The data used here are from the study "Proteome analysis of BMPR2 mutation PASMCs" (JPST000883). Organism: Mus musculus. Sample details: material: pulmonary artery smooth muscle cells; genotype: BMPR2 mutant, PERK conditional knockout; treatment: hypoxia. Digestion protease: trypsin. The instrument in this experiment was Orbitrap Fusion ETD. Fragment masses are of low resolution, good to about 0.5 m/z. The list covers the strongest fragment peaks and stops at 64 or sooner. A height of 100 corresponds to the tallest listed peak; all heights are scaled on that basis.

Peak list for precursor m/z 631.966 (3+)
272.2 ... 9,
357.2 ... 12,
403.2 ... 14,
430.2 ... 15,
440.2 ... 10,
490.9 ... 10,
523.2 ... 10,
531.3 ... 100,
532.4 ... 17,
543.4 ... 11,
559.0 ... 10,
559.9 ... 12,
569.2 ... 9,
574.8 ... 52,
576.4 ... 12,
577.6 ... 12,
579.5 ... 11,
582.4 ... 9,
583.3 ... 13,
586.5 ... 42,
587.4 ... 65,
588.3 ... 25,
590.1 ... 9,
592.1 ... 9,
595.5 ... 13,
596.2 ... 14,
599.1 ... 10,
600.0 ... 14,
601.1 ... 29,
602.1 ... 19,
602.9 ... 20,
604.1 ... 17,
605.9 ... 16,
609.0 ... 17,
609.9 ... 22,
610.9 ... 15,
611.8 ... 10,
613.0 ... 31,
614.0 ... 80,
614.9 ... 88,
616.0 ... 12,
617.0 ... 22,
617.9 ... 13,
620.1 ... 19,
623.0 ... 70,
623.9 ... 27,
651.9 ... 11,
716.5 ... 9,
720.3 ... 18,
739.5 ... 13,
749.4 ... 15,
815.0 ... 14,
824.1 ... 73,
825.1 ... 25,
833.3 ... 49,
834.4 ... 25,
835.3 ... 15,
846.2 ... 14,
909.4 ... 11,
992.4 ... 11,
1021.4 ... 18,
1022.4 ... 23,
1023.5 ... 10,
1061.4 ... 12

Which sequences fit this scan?
SC[+57.0215]SQEKIPEDGSLNTTK, very strong, 99%

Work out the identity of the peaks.
576.4 → y(5)
1061.4 → y(10)
531.3 → y(10) 2+
651.9 → y(12) 2+
592.1 → b(5)
833.3 → b(7)
587.4 → b(10) 2+ or y(11) 2+
716.5 → y(13) 2+ or b(13) 2+
720.3 → y(7) or b(6)
824.1 → y(15) 2+ or b(15) 2+
834.4 → b(7) M+1

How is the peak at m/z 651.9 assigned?
m/z 651.9, ion y(12) 2+, the last 12 residues (KIPEDGSLNTTK), charge 2+.

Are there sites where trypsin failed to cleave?
1 in total, after K6.

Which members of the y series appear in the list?
y5, y10 and y12.